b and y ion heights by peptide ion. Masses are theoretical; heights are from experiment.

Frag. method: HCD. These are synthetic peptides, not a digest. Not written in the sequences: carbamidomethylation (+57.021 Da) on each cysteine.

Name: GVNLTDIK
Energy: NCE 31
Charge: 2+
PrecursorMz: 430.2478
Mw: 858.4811
mz: [147.1128, 157.0972, 260.1969, 271.1401, 375.2238, 384.2242, 476.2715, 589.3555, 703.3985]
intensity: [37, 45, 58, 14, 19, 1, 49, 35, 100]
label: ["y1", "b2", "y2", "b3", "y3", "b4", "y4", "y5", "y6"]

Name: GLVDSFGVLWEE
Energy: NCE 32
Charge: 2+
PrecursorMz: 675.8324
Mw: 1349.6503
mz: [148.0604, 171.1128, 270.1812, 277.1030, 385.2082, 463.1823, 472.2402, 576.2664, 619.3086, 675.3348, 676.3301, 775.3985, 879.4247, 888.4825, 966.4567, 1074.5619, 1203.6045]
intensity: [100, 52, 38, 65, 22, 61, 10, 23, 29, 8, 39, 27, 4, 13, 5, 6, 2]
label: ["y1", "b2", "b3", "y2", "b4", "y3", "b5", "y4", "b6", "y5", "b7", "b8", "y7", "b9", "y8", "b10", "b11"]

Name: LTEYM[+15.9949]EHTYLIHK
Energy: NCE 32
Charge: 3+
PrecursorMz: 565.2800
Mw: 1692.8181
mz: [147.1128, 215.1390, 284.1717, 387.7291, 397.2558, 456.2585, 507.2449, 510.3398, 520.7798, 594.2975, 649.2921, 673.4032, 675.8292, 740.3505, 774.4509, 790.8743, 911.5098, 1040.5524, 1184.4928, 1187.5878, 1297.5769, 1350.6511]
intensity: [33, 55, 100, 1, 20, 8, 1, 15, 4, 26, 2, 17, 67, 65, 29, 81, 23, 16, 14, 5, 17, 2]
label: ["y1", "b2", "y2", "y6^2", "y3", "y7^2", "b4", "y4", "y8^2", "y9^2", "b10^2", "y5", "y10^2", "y11^2", "y6", "y12^2", "y7", "y8", "b9", "y9", "b10", "y10"]

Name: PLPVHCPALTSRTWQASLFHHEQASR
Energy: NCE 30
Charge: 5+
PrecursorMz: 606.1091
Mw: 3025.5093
mz: [175.1190, 211.1441, 333.1881, 352.6811, 364.1777, 432.7072, 461.2467, 544.3242, 582.3032, 590.2892, 605.9823, 641.8180, 681.3365, 704.3549, 705.8473, 719.0312, 727.3482, 742.7103, 775.0612, 828.4047, 874.0911]
intensity: [20, 49, 8, 17, 38, 24, 11, 11, 8, 28, 75, 11, 31, 21, 34, 25, 30, 19, 100, 29, 14]
label: ["y1", "b2", "y3", "b6^2", "y6^2", "y7^2", "y4", "b5", "b15^3", "y5", "b16^3", "y11^2", "y17^3", "b6", "y12^2", "y18^3", "y6", "y19^3", "y20^3", "y21^3", "y22^3"]

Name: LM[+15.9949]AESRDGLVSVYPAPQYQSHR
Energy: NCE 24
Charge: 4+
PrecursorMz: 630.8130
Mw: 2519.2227
mz: [175.1190, 261.1267, 332.1638, 345.6695, 399.2099, 416.2036, 438.6976, 449.2264, 458.2252, 493.7438, 495.2397, 527.2685, 542.2701, 544.7739, 588.2899, 606.3041, 623.8018, 637.8241, 673.3360, 687.3484, 690.3318, 716.8521, 719.3558, 730.3627, 754.0417, 766.3862, 803.4007, 818.3904, 876.3880, 915.4431, 986.4802, 989.4720, 1083.5330, 1088.5405, 1274.6409]
intensity: [3, 23, 13, 4, 7, 4, 3, 8, 100, 5, 18, 9, 80, 19, 26, 4, 55, 17, 15, 10, 16, 39, 22, 15, 68, 12, 21, 9, 5, 58, 7, 14, 24, 6, 7]
label: ["y1", "b2", "b3", "y5^2", "y3", "y10^3", "b8^2", "y11^3", "y7^2", "y8^2", "b9^2", "y4", "y9^2", "b10^2", "b11^2", "y16^3", "y10^2", "b12^2", "y11^2", "y18^3", "y5", "y12^2", "b13^2", "y19^3", "y20^3", "y13^2", "b15^2", "y6", "b8", "y7", "y8", "b9", "y9", "b10", "b12"]

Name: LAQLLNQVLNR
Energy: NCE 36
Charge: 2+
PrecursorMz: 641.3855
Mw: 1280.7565
mz: [175.1190, 185.1284, 289.1619, 313.1870, 372.2116, 402.2459, 426.2711, 501.3144, 539.3552, 629.3729, 743.4158, 856.4999, 969.5840, 1097.6426, 1168.6797]
intensity: [18, 24, 17, 69, 1, 27, 13, 22, 2, 23, 95, 100, 64, 17, 8]
label: ["y1", "b2", "y2", "b3", "y6^2", "y3", "b4", "y4", "b5", "y5", "y6", "y7", "y8", "y9", "y10"]

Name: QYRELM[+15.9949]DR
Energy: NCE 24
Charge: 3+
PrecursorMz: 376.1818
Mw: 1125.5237
mz: [175.1190, 219.0943, 275.6363, 290.1459, 418.2082, 419.1998, 437.1813, 476.7133, 499.7398, 550.2654, 577.2729, 679.3079]
intensity: [61, 6, 5, 86, 33, 6, 100, 5, 49, 7, 4, 3]
label: ["y1", "y3^2", "y4^2", "y2", "y6^2", "b6^2", "y3", "b7^2", "y7^2", "y4", "b4", "y5"]

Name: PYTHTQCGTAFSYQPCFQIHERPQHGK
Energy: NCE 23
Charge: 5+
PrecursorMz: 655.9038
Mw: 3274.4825
mz: [147.1128, 204.1343, 261.1234, 341.1932, 362.1711, 364.6718, 444.6871, 459.5776, 473.1978, 494.7572, 499.2299, 523.7216, 545.2720, 559.2402, 566.3045, 587.9583, 615.3286, 632.7744, 642.3127, 671.3234, 676.2904, 688.8627, 720.3462, 722.4056, 728.3362, 757.8221, 768.8781, 817.4044, 821.8514, 881.4337, 888.3669, 962.9654, 988.5071, 1006.4814, 1046.4360, 1117.4731, 1264.5415, 1351.5736]
intensity: [1, 1, 1, 1, 1, 1, 1, 1, 1, 1, 1, 4, 31, 14, 1, 1, 1, 10, 2, 1, 22, 5, 1, 1, 2, 2, 4, 100, 3, 2, 1, 1, 1, 1, 1, 2, 1, 1]
label: ["y1", "y2", "b2", "y3", "b3", "b6^2", "b7^2", "y11^3", "b8^2", "y8^2", "b4", "b9^2", "y13^3", "b10^2", "y5", "y14^3", "y10^2", "b11^2", "y15^3", "y16^3", "b12^2", "y11^2", "y17^3", "y6", "b6", "b13^2", "y12^2", "y13^2", "b14^2", "y14^2", "b7", "y15^2", "y8", "y16^2", "b9", "b10", "b11", "b12"]

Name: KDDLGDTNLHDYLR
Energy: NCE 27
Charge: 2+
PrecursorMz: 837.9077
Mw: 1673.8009
mz: [175.1190, 244.1292, 288.2030, 359.1561, 451.2664, 472.2402, 516.2671, 566.2933, 602.2913, 644.2886, 658.8333, 703.3522, 716.3468, 745.3363, 773.8602, 816.4363, 859.3792, 930.4792, 972.4633, 1031.5269, 1109.5222, 1146.5538, 1203.5753, 1224.5491, 1316.6593, 1431.6863, 1500.6965, 1546.7133]
intensity: [55, 29, 11, 46, 89, 31, 13, 38, 9, 70, 27, 57, 59, 12, 68, 26, 10, 29, 24, 76, 19, 34, 100, 54, 47, 27, 17, 29]
label: ["y1", "b2", "y2", "b3", "y3", "b4", "y8^2", "y4", "y10^2", "b6", "y11^2", "y5", "y12^2", "b7", "y13^2", "y6", "b8", "y7", "b9", "y8", "b10", "y9", "y10", "b11", "y11", "y12", "b13", "y13"]

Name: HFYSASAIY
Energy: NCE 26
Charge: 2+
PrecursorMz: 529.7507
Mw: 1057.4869
mz: [182.0812, 285.1346, 295.1652, 303.6372, 347.1532, 366.2024, 382.6718, 439.2138, 448.1979, 535.2300, 606.2671, 693.2991, 764.3362, 877.4203]
intensity: [63, 5, 13, 1, 2, 1, 4, 2, 2, 2, 6, 13, 100, 44]
label: ["y1", "b2", "y2", "b5^2", "b6^2", "y3", "b7^2", "b8^2", "b3", "b4", "b5", "b6", "b7", "b8"]

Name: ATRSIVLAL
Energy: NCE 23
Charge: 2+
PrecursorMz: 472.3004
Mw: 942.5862
mz: [132.1019, 173.0921, 203.1390, 314.6925, 316.2231, 329.1932, 371.2345, 406.7531, 415.2915, 416.2252, 529.3093, 628.3777, 741.4617, 771.5087, 812.4988]
intensity: [38, 1, 53, 3, 8, 1, 21, 21, 1, 1, 6, 43, 100, 1, 68]
label: ["y1", "b2", "y2", "b6^2", "y3", "b3", "b7^2", "b8^2", "y4", "b4", "b5", "b6", "b7", "y7", "b8"]

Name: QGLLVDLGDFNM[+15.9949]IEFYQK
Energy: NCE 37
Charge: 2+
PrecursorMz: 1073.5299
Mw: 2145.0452
mz: [147.1128, 186.0873, 275.1714, 299.1714, 412.2554, 438.2347, 585.3031, 714.3457, 827.4298]
intensity: [7, 37, 18, 100, 7, 8, 28, 20, 6]
label: ["y1", "b2", "y2", "b3", "b4", "y3", "y4", "y5", "y6"]

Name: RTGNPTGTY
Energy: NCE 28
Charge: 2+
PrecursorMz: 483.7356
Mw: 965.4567
mz: [182.0812, 283.1288, 314.1641, 340.1503, 393.1987, 429.2205, 538.2507, 627.3209, 684.3423, 785.3900]
intensity: [100, 38, 14, 13, 23, 64, 10, 85, 67, 93]
label: ["y1", "y2", "b6^2", "y3", "b8^2", "b4", "y5", "b6", "b7", "b8"]